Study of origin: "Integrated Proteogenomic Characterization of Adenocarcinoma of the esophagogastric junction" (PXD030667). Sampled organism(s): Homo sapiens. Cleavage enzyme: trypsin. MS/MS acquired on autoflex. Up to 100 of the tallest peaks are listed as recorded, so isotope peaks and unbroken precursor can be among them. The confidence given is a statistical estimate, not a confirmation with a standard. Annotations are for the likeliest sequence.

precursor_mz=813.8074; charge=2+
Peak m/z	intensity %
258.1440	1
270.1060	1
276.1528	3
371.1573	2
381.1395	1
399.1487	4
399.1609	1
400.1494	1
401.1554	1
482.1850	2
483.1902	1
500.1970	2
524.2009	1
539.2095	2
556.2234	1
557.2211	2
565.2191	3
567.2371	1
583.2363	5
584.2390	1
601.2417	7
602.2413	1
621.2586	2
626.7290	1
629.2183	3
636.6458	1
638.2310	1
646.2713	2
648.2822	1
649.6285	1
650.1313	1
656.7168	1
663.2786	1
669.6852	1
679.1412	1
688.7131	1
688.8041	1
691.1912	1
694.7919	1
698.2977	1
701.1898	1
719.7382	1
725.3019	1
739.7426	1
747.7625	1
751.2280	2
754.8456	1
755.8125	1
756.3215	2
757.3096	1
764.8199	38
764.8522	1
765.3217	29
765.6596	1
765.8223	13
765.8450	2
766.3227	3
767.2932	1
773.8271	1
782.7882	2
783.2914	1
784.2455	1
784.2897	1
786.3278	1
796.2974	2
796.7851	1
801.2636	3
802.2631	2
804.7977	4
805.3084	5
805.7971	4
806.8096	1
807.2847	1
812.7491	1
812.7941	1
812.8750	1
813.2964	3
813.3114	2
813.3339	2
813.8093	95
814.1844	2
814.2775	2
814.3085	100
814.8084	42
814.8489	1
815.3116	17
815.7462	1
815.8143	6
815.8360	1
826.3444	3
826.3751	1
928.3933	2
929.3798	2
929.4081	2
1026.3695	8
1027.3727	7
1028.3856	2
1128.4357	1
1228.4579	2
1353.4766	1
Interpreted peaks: 258.14 [y(2)-H2O] | 270.11 [b(3)] | 276.15 [y(2)] | 381.14 [b(4)-H2O] | 399.15 [b(4)] | 400.15 [b(4) isotope] | 482.19 [b(5)-H2O] | 483.19 [b(5)-H2O isotope] | 500.20 [b(5)] | 583.24 [b(6)-H2O] | 584.24 [b(6)-H2O isotope] | 601.24 [b(6)] | 602.24 [b(6) isotope] | 629.22 [y(5)] | 646.27 [y(6)-H3PO4] | 698.30 [b(7)] | 764.82 [parent-H3PO4++] | 765.32 [parent-H3PO4++ isotope] | 765.82 [parent-H3PO4++ 2nd isotope] | 766.32 [parent-H3PO4++ 3rd isotope] | 784.25 [y(7)-NH3] | 801.26 [y(7)] | 802.26 [y(7) isotope] | 804.80 [parent-H2O++] | 813.81 [parent++] | 814.31 [parent++ isotope] | 814.81 [parent++ 2nd isotope] | 815.31 [parent++ 3rd isotope] | 826.34 [b(8)] | 928.39 [y(9)-H3PO4] | 1026.37 [y(9)] | 1027.37 [y(9) isotope] | 1228.46 [y(11)]
Plausible peptides:
- PGDETTPQGDS[+79.9663]ADEK (secure)
Modifications: phosphorylation on S11
Calculated mass: 1625.6094 Da
Bond coverage: 8 of 14
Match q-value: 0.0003
Protein match: Kalirin (KALRN, O60229)
Position in protein: 1807-1821
Species: Homo sapiens
Observed mass: 1625.600 Da
Residues whose order the peaks leave open: P1-D3, G9-D10, S11-D13, E14-K15